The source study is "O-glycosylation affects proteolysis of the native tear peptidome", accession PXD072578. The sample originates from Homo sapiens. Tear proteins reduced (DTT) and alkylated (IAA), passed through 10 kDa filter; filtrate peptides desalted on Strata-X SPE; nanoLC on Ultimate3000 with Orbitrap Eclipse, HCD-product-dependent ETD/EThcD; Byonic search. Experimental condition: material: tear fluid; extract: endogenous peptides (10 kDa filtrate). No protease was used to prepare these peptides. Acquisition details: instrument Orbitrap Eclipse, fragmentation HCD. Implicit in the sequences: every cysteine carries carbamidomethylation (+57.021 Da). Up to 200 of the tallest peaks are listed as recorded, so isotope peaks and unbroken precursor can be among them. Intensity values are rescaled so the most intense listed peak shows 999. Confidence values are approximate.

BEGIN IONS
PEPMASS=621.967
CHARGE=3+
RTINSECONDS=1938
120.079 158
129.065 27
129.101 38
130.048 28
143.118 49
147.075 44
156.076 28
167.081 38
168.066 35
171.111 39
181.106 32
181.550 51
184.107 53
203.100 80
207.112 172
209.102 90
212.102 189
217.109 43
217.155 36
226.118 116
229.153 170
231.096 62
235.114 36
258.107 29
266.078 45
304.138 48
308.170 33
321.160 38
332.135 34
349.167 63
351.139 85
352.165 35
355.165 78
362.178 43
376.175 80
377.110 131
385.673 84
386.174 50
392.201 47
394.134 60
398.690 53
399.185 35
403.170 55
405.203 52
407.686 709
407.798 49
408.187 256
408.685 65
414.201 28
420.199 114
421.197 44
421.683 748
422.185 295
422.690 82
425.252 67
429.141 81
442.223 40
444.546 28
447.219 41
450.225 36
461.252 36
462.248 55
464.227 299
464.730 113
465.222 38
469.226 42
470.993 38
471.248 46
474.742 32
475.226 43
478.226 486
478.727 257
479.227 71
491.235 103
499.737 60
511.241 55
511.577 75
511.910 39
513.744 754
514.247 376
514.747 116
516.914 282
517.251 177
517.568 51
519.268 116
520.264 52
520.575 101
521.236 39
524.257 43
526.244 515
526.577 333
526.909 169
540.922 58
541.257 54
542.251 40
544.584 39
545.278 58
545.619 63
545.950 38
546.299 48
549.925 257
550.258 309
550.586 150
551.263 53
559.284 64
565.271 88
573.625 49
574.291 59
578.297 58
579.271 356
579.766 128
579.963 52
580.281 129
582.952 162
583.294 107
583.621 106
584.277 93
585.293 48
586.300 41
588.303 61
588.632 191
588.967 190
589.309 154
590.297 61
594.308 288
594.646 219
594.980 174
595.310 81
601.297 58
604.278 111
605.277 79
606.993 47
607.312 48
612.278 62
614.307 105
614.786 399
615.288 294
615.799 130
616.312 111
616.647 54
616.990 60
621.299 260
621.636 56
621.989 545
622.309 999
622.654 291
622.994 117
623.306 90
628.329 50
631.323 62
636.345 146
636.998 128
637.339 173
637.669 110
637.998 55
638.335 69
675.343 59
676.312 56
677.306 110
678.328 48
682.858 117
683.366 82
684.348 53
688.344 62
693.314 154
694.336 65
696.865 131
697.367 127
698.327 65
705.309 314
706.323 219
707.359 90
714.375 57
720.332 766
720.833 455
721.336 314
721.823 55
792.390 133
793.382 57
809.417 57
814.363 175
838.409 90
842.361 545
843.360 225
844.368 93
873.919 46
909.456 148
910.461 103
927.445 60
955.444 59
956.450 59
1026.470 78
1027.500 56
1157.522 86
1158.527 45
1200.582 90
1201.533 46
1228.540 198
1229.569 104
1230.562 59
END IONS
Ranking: {"TEARSCHLAMAPNHAVV": "secure"}
Formula: C77H126N26O24S2 | Share of listed intensity explained: 35% | Backbone bonds with an ion: 11 of 16 | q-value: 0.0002 | Protein match: Lactotransferrin (LTF, P02788) | Position in protein: 603-619 | Species: Homo sapiens | Neutral mass: 1862.879 Da | Residues whose order the peaks leave open: T1-E2, A3-S5, P12-N13, H14-A15
Interpreted peaks: 203.100 a2 | 217.155 y2 | 231.096 b2 | 308.170 HAV internal | 420.199 APNH internal | 421.683 b7²⁺ | 422.185 b7²⁺+i | 422.690 b7²⁺+2i | 425.252 y4 | 469.226 b8-H2O²⁺ | 478.226 b8²⁺ | 478.727 b8²⁺+i | 479.227 b8²⁺+2i | 513.744 b9²⁺ | 514.247 b9²⁺+i | 514.747 b9²⁺+2i | 519.268 PNHAV internal | 545.278 b5 | 579.271 b10²⁺ | 614.786 b11²⁺ | 615.288 b11²⁺+i | 636.345 y6 | 677.306 a6 | 705.309 b6 | 720.332 b13²⁺ | 720.833 b13²⁺+i | 721.336 b13²⁺+2i | 814.363 a7 | 838.409 y8 | 842.361 b7 | 843.360 b7+i | 844.368 b7+2i | 873.919 b16²⁺ | 909.456 y9 | 910.461 y9+i | 927.445 a8 | 955.444 b8 | 956.450 b8+i | 1026.470 b9 | 1157.522 b10 | 1158.527 b10+i | 1228.540 b11